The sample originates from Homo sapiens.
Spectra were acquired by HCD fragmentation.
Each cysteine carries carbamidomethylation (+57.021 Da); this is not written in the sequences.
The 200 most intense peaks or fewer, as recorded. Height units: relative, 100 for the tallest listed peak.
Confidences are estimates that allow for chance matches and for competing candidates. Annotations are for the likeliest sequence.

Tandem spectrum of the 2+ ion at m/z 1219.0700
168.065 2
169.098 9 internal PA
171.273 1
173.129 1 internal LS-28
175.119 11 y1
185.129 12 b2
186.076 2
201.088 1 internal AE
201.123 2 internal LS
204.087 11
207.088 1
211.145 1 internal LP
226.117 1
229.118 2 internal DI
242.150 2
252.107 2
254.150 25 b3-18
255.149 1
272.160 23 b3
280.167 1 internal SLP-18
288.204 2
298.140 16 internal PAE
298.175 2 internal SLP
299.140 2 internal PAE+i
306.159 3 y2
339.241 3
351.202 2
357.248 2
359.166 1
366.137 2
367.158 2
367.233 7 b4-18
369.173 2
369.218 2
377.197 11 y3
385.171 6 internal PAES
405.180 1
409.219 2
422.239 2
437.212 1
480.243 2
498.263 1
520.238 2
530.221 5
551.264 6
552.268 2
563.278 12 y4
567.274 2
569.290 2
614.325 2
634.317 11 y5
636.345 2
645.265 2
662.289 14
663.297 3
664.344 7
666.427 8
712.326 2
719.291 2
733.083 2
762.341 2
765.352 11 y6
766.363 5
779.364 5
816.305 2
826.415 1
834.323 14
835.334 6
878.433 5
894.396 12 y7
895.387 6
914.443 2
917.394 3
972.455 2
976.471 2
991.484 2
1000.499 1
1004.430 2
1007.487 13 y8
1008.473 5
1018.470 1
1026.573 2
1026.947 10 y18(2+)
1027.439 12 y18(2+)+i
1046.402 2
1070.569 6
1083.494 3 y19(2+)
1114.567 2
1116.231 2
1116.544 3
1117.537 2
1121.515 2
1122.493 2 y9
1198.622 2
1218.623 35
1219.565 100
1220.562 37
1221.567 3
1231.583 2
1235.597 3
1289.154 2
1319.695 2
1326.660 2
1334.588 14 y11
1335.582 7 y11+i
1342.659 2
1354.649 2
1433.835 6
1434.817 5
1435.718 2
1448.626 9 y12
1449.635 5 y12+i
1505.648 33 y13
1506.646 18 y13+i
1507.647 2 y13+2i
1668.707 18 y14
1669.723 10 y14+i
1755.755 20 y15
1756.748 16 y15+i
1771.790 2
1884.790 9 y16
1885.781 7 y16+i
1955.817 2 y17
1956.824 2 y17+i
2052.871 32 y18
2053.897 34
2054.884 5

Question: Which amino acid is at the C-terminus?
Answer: Arginine, symbol R.

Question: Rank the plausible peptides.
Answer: ALSLPAESYGNDPDIEMAWAMR [confident, 98%]

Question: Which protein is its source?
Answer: Protein PBDC1 (PBDC1, Q9BVG4), residues 21 to 42.

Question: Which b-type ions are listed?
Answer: b2 and b3.